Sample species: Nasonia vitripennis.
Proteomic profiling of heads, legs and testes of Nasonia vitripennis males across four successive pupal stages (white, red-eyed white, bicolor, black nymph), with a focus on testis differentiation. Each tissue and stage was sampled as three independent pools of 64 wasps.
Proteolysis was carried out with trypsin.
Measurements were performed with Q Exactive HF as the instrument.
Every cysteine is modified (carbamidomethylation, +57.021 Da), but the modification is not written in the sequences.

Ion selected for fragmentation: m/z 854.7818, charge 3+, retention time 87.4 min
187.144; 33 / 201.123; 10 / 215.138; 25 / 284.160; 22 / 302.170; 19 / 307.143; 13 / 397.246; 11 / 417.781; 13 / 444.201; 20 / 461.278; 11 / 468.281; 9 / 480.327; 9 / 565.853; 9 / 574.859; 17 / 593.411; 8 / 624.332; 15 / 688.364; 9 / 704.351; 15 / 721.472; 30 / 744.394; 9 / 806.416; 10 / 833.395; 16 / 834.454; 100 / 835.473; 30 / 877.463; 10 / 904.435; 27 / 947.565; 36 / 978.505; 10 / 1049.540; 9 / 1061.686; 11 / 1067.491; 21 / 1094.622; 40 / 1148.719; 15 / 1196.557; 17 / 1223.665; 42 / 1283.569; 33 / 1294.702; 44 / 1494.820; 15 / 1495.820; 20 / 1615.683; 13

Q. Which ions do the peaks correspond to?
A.
307.143,y2
417.781,b7^2
444.201,y3
480.327,b4
565.853,b10-H2O^2
574.859,b10^2
593.411,b5
704.351,y5
721.472,b6
833.395,y6
904.435,y7
1061.686,b9
1067.491,y8
1148.719,b10
1283.569,y10
1495.820,b13
1615.683,y13

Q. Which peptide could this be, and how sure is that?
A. RPLILQLINSMSEYAEFLHCK
Est. probability: 99%

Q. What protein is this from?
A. Dynamin (A0A7M7Q164), residues 68 to 88 (other genes whose proteins hold it: 13).

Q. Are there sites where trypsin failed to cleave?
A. Missed sites: 0.

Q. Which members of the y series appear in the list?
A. y2, y3, y5, y6, y7, y8, y10 and y13.